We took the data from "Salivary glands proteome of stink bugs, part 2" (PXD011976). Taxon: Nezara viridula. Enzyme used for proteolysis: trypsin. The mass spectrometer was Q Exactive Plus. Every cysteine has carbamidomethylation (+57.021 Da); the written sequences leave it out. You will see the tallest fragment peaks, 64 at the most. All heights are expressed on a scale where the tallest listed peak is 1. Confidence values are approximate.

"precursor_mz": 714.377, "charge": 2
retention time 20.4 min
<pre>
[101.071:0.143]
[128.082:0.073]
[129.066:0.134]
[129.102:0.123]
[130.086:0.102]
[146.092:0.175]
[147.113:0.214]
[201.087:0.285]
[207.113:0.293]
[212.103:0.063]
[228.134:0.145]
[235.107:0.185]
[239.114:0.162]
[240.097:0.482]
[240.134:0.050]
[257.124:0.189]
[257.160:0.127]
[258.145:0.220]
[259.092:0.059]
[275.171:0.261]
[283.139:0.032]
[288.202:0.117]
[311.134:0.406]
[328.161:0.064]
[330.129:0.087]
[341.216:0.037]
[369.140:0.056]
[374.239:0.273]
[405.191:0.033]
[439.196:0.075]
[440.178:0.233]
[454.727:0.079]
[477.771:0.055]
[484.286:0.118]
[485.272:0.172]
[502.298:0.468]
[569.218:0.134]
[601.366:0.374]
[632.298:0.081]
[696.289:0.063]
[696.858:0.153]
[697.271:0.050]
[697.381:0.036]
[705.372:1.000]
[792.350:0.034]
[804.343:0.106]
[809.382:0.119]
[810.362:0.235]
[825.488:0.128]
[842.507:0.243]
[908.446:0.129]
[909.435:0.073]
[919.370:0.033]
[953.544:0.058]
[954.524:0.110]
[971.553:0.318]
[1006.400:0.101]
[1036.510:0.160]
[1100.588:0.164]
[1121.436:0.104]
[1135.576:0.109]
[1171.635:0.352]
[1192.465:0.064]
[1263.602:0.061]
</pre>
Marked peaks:
m/z 147.113: y1 +K
m/z 275.171: y2 +Q
m/z 374.239: y3 +V
m/z 502.298: y4 +Q
m/z 601.366: y5 +V
m/z 842.507: y7 +QL
m/z 971.553: y8 +E
m/z 1100.588: y9 +E
m/z 1171.635: y10 +A
m/z 257.124: b2 +QQ
m/z 328.161: b3 +A
m/z 129.102: y1-H2O
m/z 130.086: y1-NH3
m/z 257.160: y2-H2O
m/z 258.145: y2-NH3
m/z 484.286: y4-H2O
m/z 485.272: y4-NH3
m/z 825.488: y7-NH3
m/z 953.544: y8-H2O
m/z 954.524: y8-NH3
m/z 239.114: b2-H2O
m/z 240.097: b2-NH3
m/z 311.134: b3-NH3
m/z 439.196: b4-H2O
m/z 440.178: b4-NH3
m/z 569.218: b5-NH3
m/z 696.289: b6-H2O
m/z 697.271: b6-NH3
m/z 809.382: b7-H2O
m/z 810.362: b7-NH3
m/z 908.446: b8-H2O
m/z 909.435: b8-NH3
m/z 1036.510: b9-H2O
m/z 1135.576: b10-H2O
m/z 101.071: a1
m/z 705.372: precursor-H2O²⁺
m/z 201.087: AE internal
m/z 228.134: VQ internal
m/z 259.092: EE internal
m/z 330.129: AEE internal
m/z 341.216: QLV internal
Best candidate: QQAEEQLVQVQK, 99%
Calculated monoisotopic mass: 1426.7416 Da | Share of listed intensity explained: 80% | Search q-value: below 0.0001 | Protein match: Importin N-terminal domain-containing protein (NEZAVI_LOCUS779, A0A9P0E1T0) | Residues: 20-31 | Species: Nezara viridula | Stretches of unproven order: Q6-L7